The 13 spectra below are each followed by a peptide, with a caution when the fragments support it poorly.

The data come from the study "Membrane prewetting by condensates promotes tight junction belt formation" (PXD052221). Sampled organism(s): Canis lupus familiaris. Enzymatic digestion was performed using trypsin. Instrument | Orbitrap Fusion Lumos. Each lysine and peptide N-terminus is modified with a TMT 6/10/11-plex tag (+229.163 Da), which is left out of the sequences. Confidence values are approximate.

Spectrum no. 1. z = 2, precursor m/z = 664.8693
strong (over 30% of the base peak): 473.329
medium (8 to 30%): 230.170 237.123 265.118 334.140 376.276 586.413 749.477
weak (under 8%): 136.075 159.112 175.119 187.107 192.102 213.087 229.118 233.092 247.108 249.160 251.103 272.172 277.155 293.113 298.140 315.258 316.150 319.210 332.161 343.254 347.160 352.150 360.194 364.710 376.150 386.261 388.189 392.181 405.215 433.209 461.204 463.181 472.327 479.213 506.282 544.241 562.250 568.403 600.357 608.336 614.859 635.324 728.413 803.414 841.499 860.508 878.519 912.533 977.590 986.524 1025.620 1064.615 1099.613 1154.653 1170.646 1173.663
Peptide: no reliable match

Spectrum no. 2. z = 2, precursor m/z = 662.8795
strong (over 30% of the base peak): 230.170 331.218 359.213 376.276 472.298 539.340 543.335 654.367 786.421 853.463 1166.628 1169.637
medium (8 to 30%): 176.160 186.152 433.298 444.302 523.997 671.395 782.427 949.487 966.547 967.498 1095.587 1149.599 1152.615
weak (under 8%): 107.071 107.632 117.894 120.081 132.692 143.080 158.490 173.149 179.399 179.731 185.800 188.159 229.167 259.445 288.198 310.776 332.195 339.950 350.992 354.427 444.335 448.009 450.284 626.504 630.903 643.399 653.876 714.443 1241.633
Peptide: not identified

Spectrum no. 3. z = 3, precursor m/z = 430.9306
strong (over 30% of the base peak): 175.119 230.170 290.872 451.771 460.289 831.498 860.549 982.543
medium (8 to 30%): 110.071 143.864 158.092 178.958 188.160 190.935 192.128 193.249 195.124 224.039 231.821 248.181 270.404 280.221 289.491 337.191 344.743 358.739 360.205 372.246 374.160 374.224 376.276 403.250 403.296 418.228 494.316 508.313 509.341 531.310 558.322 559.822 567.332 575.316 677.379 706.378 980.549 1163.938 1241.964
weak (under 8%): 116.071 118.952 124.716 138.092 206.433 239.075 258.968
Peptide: KEDALTR
Probability correct: 80%
Next best: none of these (confidence 20%)
Fragment annotation:
158.09  y1-NH3
175.12  y1
230.17  tag ion
358.74  b2++
451.77  b4++
460.29  y4
508.31  b5++
575.32  y5
831.50  b3

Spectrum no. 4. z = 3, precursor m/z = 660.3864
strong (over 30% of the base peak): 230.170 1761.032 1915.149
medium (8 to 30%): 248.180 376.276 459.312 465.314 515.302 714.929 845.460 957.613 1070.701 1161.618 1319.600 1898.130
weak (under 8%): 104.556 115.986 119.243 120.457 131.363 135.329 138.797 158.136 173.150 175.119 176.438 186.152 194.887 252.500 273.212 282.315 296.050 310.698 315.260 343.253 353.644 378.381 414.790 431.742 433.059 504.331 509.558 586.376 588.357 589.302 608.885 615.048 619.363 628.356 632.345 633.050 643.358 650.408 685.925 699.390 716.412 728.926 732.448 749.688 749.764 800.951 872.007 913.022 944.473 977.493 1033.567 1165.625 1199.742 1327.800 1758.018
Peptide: LKQELEQEM[Oxidation]K
Probability correct: 95%
Next best: none
Protein match: Dystonin (DST, A0A8C0N4J9)
Fragment annotation:
230.17  tag ion
315.26  a1
343.25  b1
376.28  y1
414.79  b3++
459.31  y2-CH4SO
588.36  y3-CH4SO
716.41  y4-CH4SO
728.93  b8++
845.46  y5-CH4SO
957.61  b4
1070.70  b5
1199.74  b6
1327.80  b7

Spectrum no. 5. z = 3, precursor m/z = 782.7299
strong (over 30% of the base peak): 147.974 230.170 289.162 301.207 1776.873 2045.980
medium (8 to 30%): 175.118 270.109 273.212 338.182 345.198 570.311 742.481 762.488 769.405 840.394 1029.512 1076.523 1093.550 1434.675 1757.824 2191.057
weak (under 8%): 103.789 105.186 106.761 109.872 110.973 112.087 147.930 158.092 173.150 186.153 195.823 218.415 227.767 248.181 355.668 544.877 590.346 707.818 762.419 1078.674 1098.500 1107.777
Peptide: APGDAAGVQQEPRPAGPGGDGGR
Probability correct: 90%
Next best: none
Fragment annotation:
112.09  imm. R-NH3
158.09  y1-NH3
175.12  y1
230.17  tag ion
270.11  internal-PGD
273.21  a1
289.16  y3
301.21  b1
570.31  b4
769.41  b7
840.39  y10
1029.51  b20++
1076.52  y12-NH3
1093.55  y12
1776.87  y19
2045.98  y22

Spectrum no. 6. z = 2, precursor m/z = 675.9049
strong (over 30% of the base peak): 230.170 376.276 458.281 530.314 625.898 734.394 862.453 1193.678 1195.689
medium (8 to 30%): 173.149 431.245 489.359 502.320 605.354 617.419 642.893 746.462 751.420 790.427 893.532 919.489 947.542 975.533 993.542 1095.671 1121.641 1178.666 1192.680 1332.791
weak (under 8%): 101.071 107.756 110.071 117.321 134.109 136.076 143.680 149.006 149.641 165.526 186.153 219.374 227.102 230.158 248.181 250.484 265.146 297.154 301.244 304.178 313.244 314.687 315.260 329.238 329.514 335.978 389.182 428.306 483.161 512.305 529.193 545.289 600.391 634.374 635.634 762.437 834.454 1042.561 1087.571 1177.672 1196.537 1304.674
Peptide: LDFEQIK
Probability correct: 35%
Next best: IDFEQLK (confidence 35%); none of these (confidence 30%)
Fragment annotation for the first candidate:
101.07  imm. Q
230.17  tag ion
315.26  a1
376.28  y1
458.28  b2
489.36  y2
600.39  y3-NH3
605.35  b3
617.42  y3
734.39  b4
746.46  y4
834.45  a5
862.45  b5
893.53  y5
947.54  a6
975.53  b6

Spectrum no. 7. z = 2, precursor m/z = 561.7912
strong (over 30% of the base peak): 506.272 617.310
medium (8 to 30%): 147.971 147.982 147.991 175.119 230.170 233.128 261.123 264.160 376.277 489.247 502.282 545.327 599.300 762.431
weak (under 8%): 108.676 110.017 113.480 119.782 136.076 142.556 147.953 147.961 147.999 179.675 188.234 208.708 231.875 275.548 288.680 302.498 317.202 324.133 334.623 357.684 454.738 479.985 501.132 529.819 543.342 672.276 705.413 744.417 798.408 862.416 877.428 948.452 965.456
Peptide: SGQDPYAR
Probability correct: 60%
Next best: none of these (confidence 40%)
Fragment annotation:
136.08  imm. Y
175.12  y1
230.17  tag ion
233.13  internal-PY-CO
261.12  internal-PY
317.20  b1
489.25  y4-NH3
502.28  b3
506.27  y4
599.30  b4-H2O
617.31  b4
877.43  b6

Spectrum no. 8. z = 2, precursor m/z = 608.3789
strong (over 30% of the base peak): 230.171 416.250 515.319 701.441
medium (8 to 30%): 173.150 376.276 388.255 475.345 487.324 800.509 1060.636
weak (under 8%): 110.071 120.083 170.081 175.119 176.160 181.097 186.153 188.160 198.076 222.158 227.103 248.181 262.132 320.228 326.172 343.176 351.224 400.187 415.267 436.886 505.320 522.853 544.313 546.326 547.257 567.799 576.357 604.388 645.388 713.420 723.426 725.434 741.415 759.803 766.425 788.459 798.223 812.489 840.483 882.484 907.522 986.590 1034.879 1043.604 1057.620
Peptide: unidentified

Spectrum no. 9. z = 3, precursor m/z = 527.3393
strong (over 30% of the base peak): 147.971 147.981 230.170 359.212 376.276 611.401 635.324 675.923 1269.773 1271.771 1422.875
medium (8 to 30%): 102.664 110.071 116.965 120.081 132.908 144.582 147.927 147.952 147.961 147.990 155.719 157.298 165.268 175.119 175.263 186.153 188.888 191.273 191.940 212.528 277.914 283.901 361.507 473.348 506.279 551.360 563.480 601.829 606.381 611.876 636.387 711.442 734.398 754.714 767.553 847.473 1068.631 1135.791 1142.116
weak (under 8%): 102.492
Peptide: EFEVLKK
Probability correct: 85%
Next best: none of these (confidence 15%)
Fragment annotation:
120.08  imm. F
230.17  tag ion
359.21  b1
376.28  y1
473.35  y4++
506.28  b2
611.40  y6++
635.32  b3
734.40  b4
847.47  b5

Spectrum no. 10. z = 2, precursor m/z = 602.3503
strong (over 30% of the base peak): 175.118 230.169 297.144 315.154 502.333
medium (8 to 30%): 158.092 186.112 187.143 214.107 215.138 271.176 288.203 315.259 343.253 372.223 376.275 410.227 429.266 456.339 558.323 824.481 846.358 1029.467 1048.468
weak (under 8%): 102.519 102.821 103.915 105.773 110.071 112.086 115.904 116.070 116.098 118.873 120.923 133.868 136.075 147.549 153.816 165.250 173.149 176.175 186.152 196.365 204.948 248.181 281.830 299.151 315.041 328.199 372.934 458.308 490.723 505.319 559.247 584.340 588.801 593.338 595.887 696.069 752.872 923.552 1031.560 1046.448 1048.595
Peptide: not identified

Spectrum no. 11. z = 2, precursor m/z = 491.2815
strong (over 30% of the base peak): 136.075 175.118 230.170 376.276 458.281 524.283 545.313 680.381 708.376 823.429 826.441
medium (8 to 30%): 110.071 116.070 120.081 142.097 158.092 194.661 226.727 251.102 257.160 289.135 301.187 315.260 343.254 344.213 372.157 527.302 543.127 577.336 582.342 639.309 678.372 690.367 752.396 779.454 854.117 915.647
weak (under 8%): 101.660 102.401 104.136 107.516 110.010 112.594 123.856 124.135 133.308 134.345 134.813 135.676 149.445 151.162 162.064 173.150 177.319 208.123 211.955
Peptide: no confident match

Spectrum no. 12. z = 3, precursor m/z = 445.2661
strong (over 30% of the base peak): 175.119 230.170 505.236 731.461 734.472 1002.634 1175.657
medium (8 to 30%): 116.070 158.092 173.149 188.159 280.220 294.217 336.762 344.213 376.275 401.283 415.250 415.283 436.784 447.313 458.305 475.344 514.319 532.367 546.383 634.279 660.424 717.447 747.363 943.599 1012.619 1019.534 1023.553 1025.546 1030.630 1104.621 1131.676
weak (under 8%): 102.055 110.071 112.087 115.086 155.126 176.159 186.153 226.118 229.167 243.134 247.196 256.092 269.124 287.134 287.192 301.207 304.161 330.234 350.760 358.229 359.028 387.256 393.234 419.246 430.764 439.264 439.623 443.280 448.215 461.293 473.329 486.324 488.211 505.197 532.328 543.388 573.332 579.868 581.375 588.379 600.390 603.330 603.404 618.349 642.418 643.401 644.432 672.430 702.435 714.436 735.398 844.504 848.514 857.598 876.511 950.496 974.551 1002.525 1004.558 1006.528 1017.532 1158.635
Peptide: KLEGGSER
Probability correct: 98%
Next best: none
Fragment annotation:
102.06  imm. E
112.09  imm. R-NH3
158.09  y1-NH3
175.12  y1
230.17  tag ion
287.13  y2-NH3
294.22  b1++
304.16  y2
350.76  b2++
415.28  b3++
439.26  p-H2O+++
448.22  y4
488.21  y5-NH3
505.24  y5
634.28  y6
747.36  y7
943.60  b5
1002.63  a6
1012.62  b6-H2O
1030.63  b6

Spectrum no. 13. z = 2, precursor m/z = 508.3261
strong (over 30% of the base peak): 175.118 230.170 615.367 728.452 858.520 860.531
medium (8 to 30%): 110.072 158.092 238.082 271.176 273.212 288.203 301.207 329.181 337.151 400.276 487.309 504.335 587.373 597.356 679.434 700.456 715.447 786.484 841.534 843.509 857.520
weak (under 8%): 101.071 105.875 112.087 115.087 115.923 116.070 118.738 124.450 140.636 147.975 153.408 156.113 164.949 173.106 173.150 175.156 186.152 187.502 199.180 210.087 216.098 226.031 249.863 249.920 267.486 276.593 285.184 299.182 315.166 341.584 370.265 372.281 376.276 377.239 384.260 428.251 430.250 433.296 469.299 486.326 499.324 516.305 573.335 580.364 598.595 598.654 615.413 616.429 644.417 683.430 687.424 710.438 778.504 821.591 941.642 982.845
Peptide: AVSQLIR
Probability correct: 80%
Next best: none of these (confidence 20%)
Fragment annotation:
101.07  imm. Q
112.09  imm. R-NH3
158.09  y1-NH3
175.12  y1
216.10  internal-SQ
230.17  tag ion
271.18  y2-NH3
273.21  a1
288.20  y2
301.21  b1
315.17  internal-VSQ
329.18  internal-SQL
372.28  a2
384.26  y3-NH3
400.28  b2
428.25  internal-VSQL
469.30  b3-H2O
487.31  b3
499.32  p-H2O++
587.37  a4
597.36  b4-H2O
615.37  b4
700.46  a5
710.44  b5-H2O
715.45  y6
728.45  b5
841.53  b6